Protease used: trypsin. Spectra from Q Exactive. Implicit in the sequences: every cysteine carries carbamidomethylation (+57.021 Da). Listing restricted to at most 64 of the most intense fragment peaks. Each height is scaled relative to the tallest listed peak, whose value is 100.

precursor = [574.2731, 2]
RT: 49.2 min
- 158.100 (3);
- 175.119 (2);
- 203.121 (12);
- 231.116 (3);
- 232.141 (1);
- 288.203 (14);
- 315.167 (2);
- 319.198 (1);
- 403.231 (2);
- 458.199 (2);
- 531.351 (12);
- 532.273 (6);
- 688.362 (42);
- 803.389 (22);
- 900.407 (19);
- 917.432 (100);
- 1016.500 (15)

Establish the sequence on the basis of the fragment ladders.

With m/z 574.2731 and charge 2+, the precursor has a neutral mass of 1146.532 Da.

From the C-terminus, the y series, with water plus one proton (19.018) as its origin:
y1 175.119: +156.101 = R
y2 288.203: +113.084 = L/I
y3 403.231: +115.028 = D
y4 532.273: +129.042 = E
y(n) 688.362: +156.089 = perhaps R, or G + V (order unknown)
y(n) 803.389: +115.027 = D
y(n) 917.432: +114.043 = N
y(n) 1016.500: +99.068 = V
From the last y ion up to MH+: 131.04 = M

So far the sequence reads MVND(156.089 Da)EDLR, with masses in place of the unread parts. I and L are not distinguished.

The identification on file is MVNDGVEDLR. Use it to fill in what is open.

156.089 = GV (calculated 156.090)
Whole peptide: calculated 1146.534 Da, measured 1146.532.

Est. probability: 99%
Marked peaks: 175.119 y1, 203.121 a2, 231.116 b2, 288.203 y2, 403.231 y3, 532.273 y4, 688.362 y6, 803.389 y7, 900.407 y8-NH3, 917.432 y8, 1016.500 y9